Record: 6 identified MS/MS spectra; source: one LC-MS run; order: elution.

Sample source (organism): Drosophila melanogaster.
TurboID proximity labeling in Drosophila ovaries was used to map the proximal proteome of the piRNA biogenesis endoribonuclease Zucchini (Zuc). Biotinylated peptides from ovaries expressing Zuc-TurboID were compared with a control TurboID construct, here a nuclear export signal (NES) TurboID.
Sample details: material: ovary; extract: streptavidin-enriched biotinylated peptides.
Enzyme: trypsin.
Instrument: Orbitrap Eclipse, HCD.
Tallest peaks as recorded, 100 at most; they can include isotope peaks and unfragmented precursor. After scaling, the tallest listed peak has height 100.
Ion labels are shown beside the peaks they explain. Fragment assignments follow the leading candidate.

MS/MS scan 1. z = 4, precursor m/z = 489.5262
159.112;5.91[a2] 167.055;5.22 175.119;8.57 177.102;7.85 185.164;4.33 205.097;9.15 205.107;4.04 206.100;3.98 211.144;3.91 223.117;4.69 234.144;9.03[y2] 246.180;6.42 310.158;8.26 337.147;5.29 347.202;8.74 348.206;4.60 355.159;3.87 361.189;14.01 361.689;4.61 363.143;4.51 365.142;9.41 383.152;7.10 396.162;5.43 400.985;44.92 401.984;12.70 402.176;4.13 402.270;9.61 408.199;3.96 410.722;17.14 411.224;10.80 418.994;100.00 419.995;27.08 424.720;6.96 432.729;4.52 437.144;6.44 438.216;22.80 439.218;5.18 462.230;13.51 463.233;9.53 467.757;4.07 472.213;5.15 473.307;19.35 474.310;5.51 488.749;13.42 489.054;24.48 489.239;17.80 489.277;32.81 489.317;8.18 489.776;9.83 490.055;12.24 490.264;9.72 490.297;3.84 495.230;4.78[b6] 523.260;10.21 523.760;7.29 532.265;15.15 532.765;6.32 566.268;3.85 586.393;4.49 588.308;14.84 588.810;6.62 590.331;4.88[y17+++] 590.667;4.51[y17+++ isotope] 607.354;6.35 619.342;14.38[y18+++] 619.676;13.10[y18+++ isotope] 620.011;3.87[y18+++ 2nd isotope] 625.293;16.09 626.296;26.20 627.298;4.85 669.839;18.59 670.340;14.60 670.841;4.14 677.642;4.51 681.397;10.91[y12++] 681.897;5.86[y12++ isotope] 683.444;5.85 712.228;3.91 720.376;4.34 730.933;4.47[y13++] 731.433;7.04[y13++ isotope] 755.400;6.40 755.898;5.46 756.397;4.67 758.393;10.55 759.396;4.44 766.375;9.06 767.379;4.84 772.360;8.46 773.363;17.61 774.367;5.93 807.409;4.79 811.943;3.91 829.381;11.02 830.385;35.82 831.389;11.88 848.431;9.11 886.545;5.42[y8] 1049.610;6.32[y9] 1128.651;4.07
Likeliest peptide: VSGGGHVAQIYAIRQAISK - 90%
Error: +0.4 ppm
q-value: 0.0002
Source protein: Small ribosomal subunit protein uS9 (RpS16, Q9W237)
Residues: 74-92

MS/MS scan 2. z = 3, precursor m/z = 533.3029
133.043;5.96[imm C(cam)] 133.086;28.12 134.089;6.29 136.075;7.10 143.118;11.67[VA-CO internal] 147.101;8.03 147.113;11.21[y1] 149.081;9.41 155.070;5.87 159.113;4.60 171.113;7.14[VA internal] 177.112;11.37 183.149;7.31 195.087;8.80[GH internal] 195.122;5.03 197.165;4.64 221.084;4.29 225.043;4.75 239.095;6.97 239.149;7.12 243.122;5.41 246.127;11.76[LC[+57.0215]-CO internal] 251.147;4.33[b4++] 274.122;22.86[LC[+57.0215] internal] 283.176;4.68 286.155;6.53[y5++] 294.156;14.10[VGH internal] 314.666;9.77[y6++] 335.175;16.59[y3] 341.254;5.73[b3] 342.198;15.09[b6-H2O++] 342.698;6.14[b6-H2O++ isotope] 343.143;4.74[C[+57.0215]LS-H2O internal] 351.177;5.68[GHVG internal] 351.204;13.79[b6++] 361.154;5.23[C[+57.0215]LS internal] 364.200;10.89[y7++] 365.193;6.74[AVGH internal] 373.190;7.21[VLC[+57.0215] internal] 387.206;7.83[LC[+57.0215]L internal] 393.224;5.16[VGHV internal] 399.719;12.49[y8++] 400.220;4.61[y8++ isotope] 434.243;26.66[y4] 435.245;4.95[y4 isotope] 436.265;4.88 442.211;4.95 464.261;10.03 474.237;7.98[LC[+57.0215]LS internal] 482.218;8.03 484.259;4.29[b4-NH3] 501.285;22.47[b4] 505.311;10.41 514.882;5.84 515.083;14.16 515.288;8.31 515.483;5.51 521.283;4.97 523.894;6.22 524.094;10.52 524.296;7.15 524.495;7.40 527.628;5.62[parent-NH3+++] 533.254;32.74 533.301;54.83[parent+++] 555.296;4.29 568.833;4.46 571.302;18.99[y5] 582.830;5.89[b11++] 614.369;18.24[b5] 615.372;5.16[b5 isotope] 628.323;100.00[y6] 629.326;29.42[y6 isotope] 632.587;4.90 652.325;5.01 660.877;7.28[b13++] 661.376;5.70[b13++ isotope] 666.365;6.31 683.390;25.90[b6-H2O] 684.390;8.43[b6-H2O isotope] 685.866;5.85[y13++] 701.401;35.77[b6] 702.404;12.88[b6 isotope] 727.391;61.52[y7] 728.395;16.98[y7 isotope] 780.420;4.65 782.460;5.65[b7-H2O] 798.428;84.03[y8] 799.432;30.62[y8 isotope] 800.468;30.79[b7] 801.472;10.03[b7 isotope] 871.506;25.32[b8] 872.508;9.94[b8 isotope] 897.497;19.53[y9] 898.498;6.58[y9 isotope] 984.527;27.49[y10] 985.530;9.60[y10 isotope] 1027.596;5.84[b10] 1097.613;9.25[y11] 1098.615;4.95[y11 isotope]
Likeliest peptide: KVLC[+57.0215]LSVAVGHVGMK - 99%
Error: +1.6 ppm
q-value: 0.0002
Source protein: Large ribosomal subunit protein uL1 (RpL10Ab, Q9VTP4)
Residues: 161-175

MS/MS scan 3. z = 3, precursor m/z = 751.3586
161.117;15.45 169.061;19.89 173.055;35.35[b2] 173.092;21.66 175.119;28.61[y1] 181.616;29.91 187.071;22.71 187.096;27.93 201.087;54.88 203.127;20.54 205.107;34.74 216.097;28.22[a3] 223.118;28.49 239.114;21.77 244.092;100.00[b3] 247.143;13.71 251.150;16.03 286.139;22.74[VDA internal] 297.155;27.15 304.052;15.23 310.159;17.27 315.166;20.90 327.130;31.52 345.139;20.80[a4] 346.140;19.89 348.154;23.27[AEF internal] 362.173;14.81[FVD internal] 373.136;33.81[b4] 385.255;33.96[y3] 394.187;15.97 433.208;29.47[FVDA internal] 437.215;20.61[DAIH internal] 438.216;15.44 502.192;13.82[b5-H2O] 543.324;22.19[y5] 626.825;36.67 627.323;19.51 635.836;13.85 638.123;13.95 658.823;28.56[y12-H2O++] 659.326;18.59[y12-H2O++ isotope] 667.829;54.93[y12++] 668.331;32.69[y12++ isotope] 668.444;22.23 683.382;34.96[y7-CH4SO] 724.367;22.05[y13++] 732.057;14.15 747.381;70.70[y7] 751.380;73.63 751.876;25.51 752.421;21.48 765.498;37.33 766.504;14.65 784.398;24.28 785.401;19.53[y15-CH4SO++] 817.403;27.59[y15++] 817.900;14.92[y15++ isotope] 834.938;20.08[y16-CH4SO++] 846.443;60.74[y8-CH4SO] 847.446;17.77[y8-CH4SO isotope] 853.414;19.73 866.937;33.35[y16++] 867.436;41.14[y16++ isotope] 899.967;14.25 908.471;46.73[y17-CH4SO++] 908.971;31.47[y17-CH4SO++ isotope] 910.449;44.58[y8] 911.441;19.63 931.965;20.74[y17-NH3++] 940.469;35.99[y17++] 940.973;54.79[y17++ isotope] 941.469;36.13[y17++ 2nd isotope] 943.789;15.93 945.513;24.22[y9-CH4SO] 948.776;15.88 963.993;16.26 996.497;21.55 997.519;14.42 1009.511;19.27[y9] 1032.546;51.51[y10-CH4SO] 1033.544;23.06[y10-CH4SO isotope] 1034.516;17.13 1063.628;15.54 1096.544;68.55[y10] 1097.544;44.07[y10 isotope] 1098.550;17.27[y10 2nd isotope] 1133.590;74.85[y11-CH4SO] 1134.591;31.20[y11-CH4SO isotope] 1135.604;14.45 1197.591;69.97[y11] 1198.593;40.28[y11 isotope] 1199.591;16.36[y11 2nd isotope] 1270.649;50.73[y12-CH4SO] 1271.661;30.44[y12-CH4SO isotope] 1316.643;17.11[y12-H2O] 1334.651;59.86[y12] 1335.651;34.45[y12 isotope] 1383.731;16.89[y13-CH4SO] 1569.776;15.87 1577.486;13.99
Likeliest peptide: GDAEFVDAIHTSVYGM[+15.9949]GTPIR - 99%
Error: -1.8 ppm
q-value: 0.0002
Source protein: Vitellogenin-1 (Yp1, P02843)
Residues: 301-321

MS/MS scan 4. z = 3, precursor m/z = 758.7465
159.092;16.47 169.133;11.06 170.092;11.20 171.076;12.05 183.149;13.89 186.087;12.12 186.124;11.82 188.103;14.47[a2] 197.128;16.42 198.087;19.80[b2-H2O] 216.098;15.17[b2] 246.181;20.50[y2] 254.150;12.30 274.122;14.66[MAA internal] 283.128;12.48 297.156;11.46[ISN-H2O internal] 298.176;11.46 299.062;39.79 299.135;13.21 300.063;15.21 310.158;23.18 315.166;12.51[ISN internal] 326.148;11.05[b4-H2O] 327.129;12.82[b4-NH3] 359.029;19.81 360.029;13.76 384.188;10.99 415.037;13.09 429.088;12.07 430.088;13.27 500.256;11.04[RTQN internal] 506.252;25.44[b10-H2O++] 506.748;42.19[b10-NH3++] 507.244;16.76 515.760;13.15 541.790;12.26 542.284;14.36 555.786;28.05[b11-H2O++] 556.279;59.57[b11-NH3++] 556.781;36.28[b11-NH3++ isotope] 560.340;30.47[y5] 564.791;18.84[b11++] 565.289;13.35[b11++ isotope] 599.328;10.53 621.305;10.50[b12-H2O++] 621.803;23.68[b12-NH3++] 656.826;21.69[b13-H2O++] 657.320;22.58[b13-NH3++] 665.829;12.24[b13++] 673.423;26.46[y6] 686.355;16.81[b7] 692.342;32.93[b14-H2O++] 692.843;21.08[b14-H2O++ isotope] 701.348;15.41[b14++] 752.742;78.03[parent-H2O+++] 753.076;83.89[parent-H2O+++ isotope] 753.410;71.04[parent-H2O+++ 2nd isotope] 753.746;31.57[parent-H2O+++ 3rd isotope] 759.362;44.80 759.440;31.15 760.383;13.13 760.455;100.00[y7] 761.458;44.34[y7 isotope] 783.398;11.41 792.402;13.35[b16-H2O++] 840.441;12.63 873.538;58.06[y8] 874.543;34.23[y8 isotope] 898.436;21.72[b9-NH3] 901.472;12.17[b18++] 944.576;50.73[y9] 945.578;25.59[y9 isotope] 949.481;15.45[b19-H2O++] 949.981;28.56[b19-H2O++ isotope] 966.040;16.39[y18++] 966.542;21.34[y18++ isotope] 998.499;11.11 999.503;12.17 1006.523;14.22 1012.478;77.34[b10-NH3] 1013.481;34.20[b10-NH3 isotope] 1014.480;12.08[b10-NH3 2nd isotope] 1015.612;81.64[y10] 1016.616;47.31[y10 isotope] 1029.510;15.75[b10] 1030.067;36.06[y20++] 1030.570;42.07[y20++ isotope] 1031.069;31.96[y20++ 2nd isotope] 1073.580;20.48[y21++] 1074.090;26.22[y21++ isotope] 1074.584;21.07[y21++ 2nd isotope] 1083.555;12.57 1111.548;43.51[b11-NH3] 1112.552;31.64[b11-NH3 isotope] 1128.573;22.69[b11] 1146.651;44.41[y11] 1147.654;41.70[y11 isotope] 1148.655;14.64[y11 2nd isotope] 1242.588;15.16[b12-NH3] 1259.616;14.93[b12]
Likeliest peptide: QSGASVRTQNVMAALSISNIVK - 99%
Error: +0.7 ppm
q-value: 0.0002
Source protein: T-complex protein 1 subunit alpha (CCT1, P12613)
Residues: 15-36

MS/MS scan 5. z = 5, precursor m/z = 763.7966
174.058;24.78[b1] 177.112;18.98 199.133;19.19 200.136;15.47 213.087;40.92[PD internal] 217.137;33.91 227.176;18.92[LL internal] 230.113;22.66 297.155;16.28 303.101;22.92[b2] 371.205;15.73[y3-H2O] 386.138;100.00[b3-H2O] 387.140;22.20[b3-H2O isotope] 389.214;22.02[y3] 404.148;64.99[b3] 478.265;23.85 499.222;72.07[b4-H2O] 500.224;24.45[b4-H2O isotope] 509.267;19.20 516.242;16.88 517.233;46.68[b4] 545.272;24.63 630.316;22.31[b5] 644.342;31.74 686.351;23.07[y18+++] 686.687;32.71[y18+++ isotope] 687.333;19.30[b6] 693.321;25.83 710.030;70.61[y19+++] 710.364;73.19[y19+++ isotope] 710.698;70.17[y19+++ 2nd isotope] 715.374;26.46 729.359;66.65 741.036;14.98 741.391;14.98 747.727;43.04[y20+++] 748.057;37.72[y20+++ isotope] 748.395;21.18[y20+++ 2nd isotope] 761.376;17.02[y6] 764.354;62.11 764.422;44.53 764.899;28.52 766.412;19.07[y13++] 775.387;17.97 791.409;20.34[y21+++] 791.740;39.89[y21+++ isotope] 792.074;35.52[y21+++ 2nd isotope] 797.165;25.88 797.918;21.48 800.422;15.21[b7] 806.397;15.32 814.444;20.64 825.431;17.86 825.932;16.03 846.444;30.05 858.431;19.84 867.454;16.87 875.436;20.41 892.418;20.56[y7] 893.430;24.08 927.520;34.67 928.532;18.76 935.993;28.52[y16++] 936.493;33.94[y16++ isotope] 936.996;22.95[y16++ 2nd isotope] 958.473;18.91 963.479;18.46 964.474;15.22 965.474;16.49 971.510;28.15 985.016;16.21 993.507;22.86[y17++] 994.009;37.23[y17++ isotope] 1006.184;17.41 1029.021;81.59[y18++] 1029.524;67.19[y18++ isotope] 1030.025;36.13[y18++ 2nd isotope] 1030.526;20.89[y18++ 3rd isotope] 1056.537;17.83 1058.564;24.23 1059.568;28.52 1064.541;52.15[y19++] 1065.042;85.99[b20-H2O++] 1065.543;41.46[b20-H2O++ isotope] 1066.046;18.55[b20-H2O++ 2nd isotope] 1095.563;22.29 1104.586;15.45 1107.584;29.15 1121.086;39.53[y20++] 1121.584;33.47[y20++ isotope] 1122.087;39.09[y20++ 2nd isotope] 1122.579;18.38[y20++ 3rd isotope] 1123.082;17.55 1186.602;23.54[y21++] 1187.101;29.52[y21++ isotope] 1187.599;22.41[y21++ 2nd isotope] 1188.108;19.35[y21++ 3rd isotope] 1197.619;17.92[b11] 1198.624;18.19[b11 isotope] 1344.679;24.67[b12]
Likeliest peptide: [+42.0106]-METLLGIKGPDFVMLAADTTHARSIIVMKEDQNK - 99%
Error: -0.0 ppm
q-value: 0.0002
Source protein: Proteasome subunit beta (Prosbeta4, Q9VJJ0)
Residues: 1-34

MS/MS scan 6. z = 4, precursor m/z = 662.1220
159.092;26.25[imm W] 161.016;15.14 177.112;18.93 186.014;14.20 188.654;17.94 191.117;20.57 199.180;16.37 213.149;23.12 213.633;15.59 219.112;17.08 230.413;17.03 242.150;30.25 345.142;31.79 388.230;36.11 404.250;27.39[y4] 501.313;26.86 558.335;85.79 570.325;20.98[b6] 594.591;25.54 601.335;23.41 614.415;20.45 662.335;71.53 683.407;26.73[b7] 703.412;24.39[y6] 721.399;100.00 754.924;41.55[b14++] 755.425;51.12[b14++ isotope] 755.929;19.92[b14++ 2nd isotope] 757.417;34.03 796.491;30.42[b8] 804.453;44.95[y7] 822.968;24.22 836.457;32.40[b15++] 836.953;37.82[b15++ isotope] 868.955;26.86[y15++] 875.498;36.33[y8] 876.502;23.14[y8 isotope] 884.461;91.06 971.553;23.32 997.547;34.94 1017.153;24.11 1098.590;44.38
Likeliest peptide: KGDVVALLLENRAEYVATWLGLSK - 90%
Error: +0.0 ppm
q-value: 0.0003
Source protein: long-chain-fatty-acid--CoA ligase (Fatp1, E1JHE4)
Residues: 225-248
Apparently also in the isolation window: FATSVIGVLTLYYGIGGVR (3+, m/z 662.71): b2 219.112, y4 388.230, y5 501.313, y6 558.335, y7 721.399, y8 884.461, y9 997.547, y10 1098.590